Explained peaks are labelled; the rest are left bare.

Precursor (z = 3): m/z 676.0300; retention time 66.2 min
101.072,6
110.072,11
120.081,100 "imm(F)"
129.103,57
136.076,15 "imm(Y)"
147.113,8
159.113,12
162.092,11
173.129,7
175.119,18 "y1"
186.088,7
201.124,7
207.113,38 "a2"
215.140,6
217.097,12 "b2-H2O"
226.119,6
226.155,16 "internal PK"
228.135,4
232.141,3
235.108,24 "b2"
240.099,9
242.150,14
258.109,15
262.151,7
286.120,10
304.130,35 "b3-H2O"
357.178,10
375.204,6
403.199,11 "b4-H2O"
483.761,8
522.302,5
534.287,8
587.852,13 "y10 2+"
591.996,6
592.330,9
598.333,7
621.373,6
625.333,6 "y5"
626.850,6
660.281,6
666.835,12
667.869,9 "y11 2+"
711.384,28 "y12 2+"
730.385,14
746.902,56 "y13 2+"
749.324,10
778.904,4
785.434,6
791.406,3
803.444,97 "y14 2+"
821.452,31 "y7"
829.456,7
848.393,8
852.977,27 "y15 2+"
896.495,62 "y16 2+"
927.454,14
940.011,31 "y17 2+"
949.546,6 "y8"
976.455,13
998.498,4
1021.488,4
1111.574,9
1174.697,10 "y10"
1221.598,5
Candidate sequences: {"FSSVLASC[Carbamidomethyl]PKKPVSSYLR": "99%"}
Formula: C91H148N24O26S
Calculated mass: 2025.0717 Da
Precursor error: -1.8 ppm
Intensity explained: 62%
Cleavages seen: 12 of 17
Organism: Homo sapiens
Residues the ladder does not order: P9-K10, P12-V13, S14-L17

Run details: Sample organism: Homo sapiens. The sample: strain: K562; material: cytoplasmic fraction; extract: total protein; method: nanoLC-MS/MS Q Exactive Plus, data-dependent; fraction: unfractionated. Fragmentation used: HCD.